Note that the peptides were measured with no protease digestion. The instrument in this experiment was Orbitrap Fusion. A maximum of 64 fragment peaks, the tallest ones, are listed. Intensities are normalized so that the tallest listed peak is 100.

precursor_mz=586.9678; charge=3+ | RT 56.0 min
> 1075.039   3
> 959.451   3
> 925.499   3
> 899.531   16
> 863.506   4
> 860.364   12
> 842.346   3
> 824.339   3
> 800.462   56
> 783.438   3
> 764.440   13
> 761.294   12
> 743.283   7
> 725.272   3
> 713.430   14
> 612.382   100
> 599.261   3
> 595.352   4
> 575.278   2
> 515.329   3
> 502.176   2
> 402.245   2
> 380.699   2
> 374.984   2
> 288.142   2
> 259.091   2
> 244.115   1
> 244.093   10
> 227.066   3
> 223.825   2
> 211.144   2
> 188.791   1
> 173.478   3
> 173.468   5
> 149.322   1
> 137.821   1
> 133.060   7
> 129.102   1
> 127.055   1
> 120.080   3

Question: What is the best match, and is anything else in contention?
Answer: DQEETTGVVSTPLIRN
Match probability: 0.99
Could also be: none found

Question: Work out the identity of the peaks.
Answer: [(133.060, "y1"), (402.245, "y3"), (515.329, "y4"), (612.382, "y5"), (713.430, "y6"), (800.462, "y7"), (899.531, "y8"), (244.093, "b2"), (502.176, "b4"), (761.294, "b7"), (860.364, "b8"), (595.352, "y5-NH3"), (783.438, "y7-NH3"), (227.066, "b2-NH3"), (743.283, "b7-H2O"), (842.346, "b8-H2O"), (211.144, "internal PL"), (259.091, "internal EE")]

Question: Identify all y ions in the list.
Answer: y1, y3, y4, y5, y6, y7 and y8.